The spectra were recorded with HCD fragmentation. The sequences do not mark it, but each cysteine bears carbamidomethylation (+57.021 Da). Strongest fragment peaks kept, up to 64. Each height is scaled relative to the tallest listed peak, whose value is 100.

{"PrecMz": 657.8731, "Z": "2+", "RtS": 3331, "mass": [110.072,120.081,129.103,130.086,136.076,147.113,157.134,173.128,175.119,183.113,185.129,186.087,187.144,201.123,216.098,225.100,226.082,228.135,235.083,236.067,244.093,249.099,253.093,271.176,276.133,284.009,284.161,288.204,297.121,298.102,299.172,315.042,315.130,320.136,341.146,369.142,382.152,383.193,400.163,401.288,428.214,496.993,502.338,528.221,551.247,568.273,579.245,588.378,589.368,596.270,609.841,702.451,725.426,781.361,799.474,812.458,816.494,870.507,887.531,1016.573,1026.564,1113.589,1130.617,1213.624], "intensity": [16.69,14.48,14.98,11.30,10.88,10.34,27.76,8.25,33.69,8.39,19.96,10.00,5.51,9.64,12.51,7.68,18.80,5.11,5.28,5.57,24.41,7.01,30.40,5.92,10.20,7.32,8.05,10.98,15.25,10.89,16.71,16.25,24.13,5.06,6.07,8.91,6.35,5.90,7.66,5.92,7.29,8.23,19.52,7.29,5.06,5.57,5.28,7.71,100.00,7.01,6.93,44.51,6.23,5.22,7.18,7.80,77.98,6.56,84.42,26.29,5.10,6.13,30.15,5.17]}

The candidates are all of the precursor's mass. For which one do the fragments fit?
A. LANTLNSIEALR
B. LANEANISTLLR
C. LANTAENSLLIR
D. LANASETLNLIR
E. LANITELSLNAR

LANEANISTLLR (B).

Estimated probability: 99%
Fragment annotation:
  157.134 a2
  173.128 internal-IS-28
  175.119 y1
  183.113 internal-IS-18
  185.129 b2
  186.087 internal-AN
  201.123 internal-IS
  216.098 internal-NE-28
  226.082 internal-NE-18
  228.135 internal-NI
  244.093 internal-NE
  271.176 a3
  288.204 y2
  297.121 internal-ANE-18
  299.172 b3
  315.130 internal-ANE
  401.288 y3
  428.214 b4
  502.338 y4
  589.368 y5
  596.270 b6-17
  702.451 y6
  799.474 y7-17
  816.494 y7
  870.507 y8-17
  887.531 y8
  1016.573 y9
  1113.589 y10-17
  1130.617 y10